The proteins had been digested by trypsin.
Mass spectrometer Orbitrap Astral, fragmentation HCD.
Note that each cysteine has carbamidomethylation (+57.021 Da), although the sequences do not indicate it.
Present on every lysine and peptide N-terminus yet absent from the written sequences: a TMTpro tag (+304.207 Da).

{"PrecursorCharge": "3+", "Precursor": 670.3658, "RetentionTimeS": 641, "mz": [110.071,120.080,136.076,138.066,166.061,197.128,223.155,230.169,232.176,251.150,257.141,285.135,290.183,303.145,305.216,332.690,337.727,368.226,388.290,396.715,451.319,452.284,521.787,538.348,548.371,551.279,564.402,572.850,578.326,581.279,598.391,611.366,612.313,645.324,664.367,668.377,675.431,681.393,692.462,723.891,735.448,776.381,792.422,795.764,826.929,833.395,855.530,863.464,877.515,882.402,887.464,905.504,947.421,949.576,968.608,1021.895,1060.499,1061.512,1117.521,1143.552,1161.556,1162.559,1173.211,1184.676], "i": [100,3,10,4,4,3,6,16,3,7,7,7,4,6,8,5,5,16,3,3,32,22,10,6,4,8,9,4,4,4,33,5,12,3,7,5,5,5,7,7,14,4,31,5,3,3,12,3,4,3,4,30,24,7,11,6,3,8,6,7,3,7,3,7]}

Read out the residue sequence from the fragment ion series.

Given a precursor m/z of 670.3658 and a charge of 3+, the neutral mass equals 2008.076 Da.

Here is the y series, read from the C-terminus and starting from water plus a proton (19.018):
y1 451.319: +432.301 = K(+304.21)
y2 598.391: +147.072 = F
y3 735.448: +137.057 = H
y5 949.576: +214.128 = perhaps L/I + T (order unknown)
Subtracting the last y ion from MH+: 1059.51 = residues left unassigned

b ladder (N-terminus first), start = proton (1.007):
b1 452.284: +451.277 = F with the terminal +304.21
b2 612.313: +160.029 = C(+57.02)
b ion 947.421: +335.108 = residues left unassigned
b ion 1060.499: +113.078 = L/I
b ion 1161.556: +101.057 = T

The complement of y 735.448 lies 113.09 from b 1161.556: L/I

What the steps support is FC(335.108 Da)LTLHFK; they leave the rest open. L stands for leucine or isoleucine, which have the same mass.

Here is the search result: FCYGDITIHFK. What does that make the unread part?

335.108: YGD, 335.112 by calculation
Its calculated mass is 2008.074 Da, and the precursor gives 2008.076.

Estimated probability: 0.99
Annotation: 110.071 immonium H | 120.080 immonium F | 136.076 immonium Y | 223.155 int IH-28 | 251.150 int IH | 257.141 int HF-28 | 285.135 int HF | 305.216 cleaved tag | 368.226 y3^2+ | 451.319 y1 | 452.284 b1 | 598.391 y2 | 612.313 b2 | 664.367 p-18^3+ | 735.448 y3 | 947.421 b5 | 949.576 y5 | 1060.499 b6 | 1143.552 b7-18 | 1161.556 b7
Apparently also in the isolation window: MDLQLHIYQLK (3+, m/z 670.73): 551.279 b2 | 564.402 y2 | 692.462 y3 | 792.422 b4 | 855.530 y4 | 905.504 b5 | 968.608 y5